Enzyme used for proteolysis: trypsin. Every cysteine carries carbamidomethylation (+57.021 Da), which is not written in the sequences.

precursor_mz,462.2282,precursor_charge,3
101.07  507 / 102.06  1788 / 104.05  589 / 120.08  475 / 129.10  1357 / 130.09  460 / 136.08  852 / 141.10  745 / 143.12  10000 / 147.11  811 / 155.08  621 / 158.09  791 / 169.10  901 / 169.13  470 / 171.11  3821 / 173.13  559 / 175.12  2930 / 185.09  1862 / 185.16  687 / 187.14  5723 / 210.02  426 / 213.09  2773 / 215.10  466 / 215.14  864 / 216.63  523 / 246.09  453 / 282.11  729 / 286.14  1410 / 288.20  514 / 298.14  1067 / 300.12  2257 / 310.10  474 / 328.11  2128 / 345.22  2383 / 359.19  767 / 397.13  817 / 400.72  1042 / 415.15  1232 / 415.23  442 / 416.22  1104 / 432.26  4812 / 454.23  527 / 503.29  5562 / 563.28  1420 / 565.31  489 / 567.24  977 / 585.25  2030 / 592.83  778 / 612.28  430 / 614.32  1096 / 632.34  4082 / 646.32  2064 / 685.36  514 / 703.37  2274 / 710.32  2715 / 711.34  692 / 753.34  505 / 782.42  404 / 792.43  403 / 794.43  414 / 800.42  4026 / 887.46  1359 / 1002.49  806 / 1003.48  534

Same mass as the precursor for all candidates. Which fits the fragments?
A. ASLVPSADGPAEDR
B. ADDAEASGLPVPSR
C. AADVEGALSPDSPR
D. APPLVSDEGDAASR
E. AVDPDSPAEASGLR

AVDPDSPAEASGLR, candidate E. Matched b and y ion counts: 1 for A, 1 for B, 1 for C, 2 for D and 16 for E.

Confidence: 99%
Fragment assignments:
* 102.06 = immonium E
* 141.10 = internal PA-CO
* 143.12 = a2
* 158.09 = y1-NH3
* 169.10 = internal PA
* 171.11 = b2
* 175.12 = y1
* 185.09 = internal SP
* 213.09 = internal DP
* 215.10 = internal VD
* 216.63 = y4^2
* 282.11 = internal PDS-H2O
* 286.14 = b3
* 288.20 = y2
* 298.14 = internal PAE
* 300.12 = internal PDS
* 328.11 = internal DPD
* 345.22 = y3
* 400.72 = y8^2
* 415.15 = internal DPDS
* 415.23 = y4-NH3
* 432.26 = y4
* 503.29 = y5
* 567.24 = b6-H2O
* 585.25 = b6
* 614.32 = y6-H2O
* 632.34 = y6
* 685.36 = y7-H2O
* 703.37 = y7
* 753.34 = b8
* 782.42 = y8-H2O
* 800.42 = y8
* 887.46 = y9
* 1002.49 = y10